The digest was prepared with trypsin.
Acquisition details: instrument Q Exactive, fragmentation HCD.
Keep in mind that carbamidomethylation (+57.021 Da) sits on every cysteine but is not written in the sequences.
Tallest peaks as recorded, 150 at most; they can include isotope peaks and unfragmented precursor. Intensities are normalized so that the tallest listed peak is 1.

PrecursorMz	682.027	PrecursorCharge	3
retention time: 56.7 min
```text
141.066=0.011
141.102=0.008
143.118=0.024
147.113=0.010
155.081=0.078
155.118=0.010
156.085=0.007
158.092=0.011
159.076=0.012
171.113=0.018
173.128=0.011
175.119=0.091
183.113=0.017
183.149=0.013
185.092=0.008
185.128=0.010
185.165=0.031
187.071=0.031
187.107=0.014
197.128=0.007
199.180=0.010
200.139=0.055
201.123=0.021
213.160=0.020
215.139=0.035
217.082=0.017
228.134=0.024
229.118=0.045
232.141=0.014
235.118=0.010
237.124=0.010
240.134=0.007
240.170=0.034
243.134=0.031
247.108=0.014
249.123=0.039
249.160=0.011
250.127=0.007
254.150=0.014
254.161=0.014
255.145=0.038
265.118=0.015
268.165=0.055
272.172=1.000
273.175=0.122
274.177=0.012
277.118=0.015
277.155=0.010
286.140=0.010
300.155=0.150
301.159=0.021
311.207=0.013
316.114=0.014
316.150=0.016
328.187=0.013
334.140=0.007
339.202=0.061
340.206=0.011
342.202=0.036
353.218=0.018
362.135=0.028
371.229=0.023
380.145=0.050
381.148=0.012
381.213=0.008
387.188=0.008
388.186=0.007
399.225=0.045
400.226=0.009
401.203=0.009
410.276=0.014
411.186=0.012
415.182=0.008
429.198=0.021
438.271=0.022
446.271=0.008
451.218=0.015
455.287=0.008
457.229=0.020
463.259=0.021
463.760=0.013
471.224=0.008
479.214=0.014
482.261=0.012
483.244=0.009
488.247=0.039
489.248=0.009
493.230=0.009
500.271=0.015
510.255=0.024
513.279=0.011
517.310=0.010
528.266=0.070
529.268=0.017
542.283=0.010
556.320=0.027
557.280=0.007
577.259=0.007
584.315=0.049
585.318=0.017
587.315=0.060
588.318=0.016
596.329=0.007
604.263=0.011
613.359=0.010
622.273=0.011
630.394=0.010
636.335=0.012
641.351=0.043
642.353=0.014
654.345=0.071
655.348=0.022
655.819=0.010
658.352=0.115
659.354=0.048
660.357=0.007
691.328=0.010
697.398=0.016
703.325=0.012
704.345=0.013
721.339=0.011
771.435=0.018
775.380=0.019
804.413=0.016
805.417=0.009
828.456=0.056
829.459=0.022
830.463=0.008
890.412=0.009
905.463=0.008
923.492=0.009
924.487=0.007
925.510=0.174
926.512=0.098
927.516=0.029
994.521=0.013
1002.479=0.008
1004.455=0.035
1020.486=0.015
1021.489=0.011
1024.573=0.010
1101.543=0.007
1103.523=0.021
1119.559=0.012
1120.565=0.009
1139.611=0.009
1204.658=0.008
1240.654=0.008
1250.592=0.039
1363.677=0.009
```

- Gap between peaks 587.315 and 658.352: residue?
  gap=71.037; residue=alanine (A); residue mass=71.037

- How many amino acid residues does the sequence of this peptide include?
  The peptide is 19 residues long.

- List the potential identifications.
  ADLVEIYTDVPGIAVTDPR
Confidence: very high, 99%

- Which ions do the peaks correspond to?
  y2 272.17, y9 925.51, b3 300.16, y2 iso1 273.18, y6 658.35, y9 iso1 926.51, y1 175.12, internal PG 155.08, b5 528.27, internal PGIA 339.20, y5 587.32, y8 828.46, internal PGI 268.17, internal YTD 380.15, y6 iso1 659.35, b4 399.23, internal DL 229.12, b6 641.35, y4 488.25, y2-17 255.15, internal LVE 342.20, internal EI-28 215.14, b2 187.07, internal EI 243.13, internal LV-28 185.17, y9 iso2 927.52, internal YTD-18 362.14, internal GI-28 143.12, b5-18 510.26, a4 371.23, y8 iso1 829.46, internal PGIAV 438.27, internal VT 201.12, b3 iso1 301.16, y9^2 463.26, internal LV 213.16, internal DLVE 457.23, y7 771.44, internal GI 171.11, b5 iso1 529.27, internal TD 217.08, internal VT-18 183.11, y5 iso1 588.32, internal TDV 316.15, b7 804.41, a5 500.27, b9 1020.49, internal YT 265.12, internal YTDV 479.21, b6 iso1 642.35, internal VPG 254.15, y2-18 254.16, internal YT-18 247.11, y9^2 iso1 463.76, internal DLV 328.19, b10 1119.56, a2 159.08, y2 iso2 274.18, internal YTD iso1 381.15, y1-17 158.09, internal IY-28 249.16, b9 iso1 1021.49, internal VT-28 173.13, internal PGIA iso1 340.21, a6 613.36, internal IY 277.16, internal IA 185.13, y10 1024.57, internal YT-28 237.12, b10 iso1 1120.57, y4 iso1 489.25, b7 iso1 805.42, y11 1139.61, b4 iso1 400.23, internal IYTD 493.23, b9-18 1002.48, internal LVEI 455.29, y4-17 471.22, internal AVTD 387.19, y12 1240.65, b8 905.46, y8 iso2 830.46, b4-18 381.21, b10-18 1101.54, internal PG iso1 156.09, internal VP 197.13, y6 iso2 660.36

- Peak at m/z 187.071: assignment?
  Peak m/z 187.071 -> b2: the first 2 residues (AD), charge 1+.

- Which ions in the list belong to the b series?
  b2, b3, b4, b5, b6, b7, b8, b9 and b10.

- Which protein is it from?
  Aspartokinase (TEPIRE1_2138, F4LQV8, Tepidanaerobacter acetatoxydans), residues 171 to 189.

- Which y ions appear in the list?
  y1, y2, y4, y5, y6, y7, y8, y9, y10, y11 and y12.